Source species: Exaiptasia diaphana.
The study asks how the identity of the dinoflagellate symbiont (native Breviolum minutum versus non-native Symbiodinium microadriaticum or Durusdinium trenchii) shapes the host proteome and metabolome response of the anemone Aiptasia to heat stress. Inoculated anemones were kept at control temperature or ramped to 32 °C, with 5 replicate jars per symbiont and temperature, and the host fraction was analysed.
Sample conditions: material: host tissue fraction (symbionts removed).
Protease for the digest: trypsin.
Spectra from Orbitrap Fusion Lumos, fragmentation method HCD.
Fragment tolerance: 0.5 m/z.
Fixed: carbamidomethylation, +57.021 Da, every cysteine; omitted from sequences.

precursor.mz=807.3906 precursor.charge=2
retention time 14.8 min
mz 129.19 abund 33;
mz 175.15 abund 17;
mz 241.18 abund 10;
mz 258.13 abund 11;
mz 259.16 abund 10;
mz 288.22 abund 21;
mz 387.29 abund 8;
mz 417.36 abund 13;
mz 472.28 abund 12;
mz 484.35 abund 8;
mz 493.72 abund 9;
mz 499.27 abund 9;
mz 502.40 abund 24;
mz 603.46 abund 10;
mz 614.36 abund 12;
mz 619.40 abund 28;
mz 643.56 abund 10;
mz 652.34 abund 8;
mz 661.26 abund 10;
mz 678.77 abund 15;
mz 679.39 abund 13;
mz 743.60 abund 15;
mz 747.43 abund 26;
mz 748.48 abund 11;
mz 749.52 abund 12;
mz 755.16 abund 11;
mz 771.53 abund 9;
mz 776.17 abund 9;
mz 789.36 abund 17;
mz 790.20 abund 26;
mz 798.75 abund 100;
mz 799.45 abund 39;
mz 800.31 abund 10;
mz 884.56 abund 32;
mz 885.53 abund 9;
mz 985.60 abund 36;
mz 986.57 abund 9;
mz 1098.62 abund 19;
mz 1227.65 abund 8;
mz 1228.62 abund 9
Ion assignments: 175.15 [y1], 288.22 [y2], 417.36 [y3], 619.40 [y5], 747.43 [y6], 884.56 [y7], 985.60 [y8], 1098.62 [y9], 1227.65 [y10], 614.36 [y10 2+], 743.60 [y12 2+], 258.13 [b2], 387.29 [b3], 484.35 [y8-H2O 2+], 241.18 [b2-NH3], 499.27 [b4-NH3], 798.75 [precursor-H2O 2+], 748.48 [y6 iso1], 885.53 [y7 iso1], 986.57 [y8 iso1]
Putative IDs:
- QEEELTHKSDELR | 0.99
Modified residues: none | Theoretical neutral mass: 1612.7693 Da | Intensity explained: 58% | Backbone bonds with an ion: 11 of 12 | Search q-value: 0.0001 | Protein match: Uncharacterized protein (A0A913XA20) | Species: Exaiptasia diaphana | Precursor neutral mass: 1612.767 Da | Residues the ladder does not order: S9-D10